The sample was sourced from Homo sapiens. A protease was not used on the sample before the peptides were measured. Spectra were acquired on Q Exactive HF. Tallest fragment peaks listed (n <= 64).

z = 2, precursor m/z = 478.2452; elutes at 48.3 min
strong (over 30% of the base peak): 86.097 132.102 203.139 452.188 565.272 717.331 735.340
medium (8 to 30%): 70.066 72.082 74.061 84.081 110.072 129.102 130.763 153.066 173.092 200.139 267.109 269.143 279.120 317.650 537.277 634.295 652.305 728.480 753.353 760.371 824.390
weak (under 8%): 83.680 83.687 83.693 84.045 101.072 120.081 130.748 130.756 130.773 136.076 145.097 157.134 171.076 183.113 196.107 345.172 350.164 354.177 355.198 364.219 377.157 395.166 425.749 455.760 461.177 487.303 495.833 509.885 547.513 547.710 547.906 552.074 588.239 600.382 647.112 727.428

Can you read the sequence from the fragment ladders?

In neutral form, the 2+ precursor at m/z 478.2452 has a mass of 954.476 Da.

b series, read from the N-terminus, starting from a proton (1.007):
b2 267.109: +266.102 = maybe E + H; order not shown
b3 395.166: +128.057 = Q
b4 452.188: +57.022 = G
b5 565.272: +113.084 = L/I
b6 652.305: +87.033 = S
b7 753.353: +101.048 = T
b8 824.390: +71.037 = A
The last b ion falls 113.08 short of MH+ minus water, which corresponds to L/I

Reading, N- to C-terminus: <266.102>QGLSTAL (unresolved stretches are given as masses). L = Leu or Ile.

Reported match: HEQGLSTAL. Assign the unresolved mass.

HE accounts for the 266.102 gap (calc. 266.102).
Whole peptide: calculated 954.477 Da, measured 954.476.

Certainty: secure
Identified fragments: T immonium at 74.061, E-H2O immonium at 84.045, L/I immonium at 86.097, Q immonium at 101.072, H immonium at 110.072, y1 at 132.102, int. TA-CO at 145.097, int. TA at 173.092, y2 at 203.139, b2 at 267.109, b6-H2O++ at 317.650, b3-H2O at 377.157, b3 at 395.166, b4 at 452.188, a5 at 537.277, b5 at 565.272, b6-H2O at 634.295, b6 at 652.305, b7-H2O at 735.340, b7 at 753.353, b8 at 824.390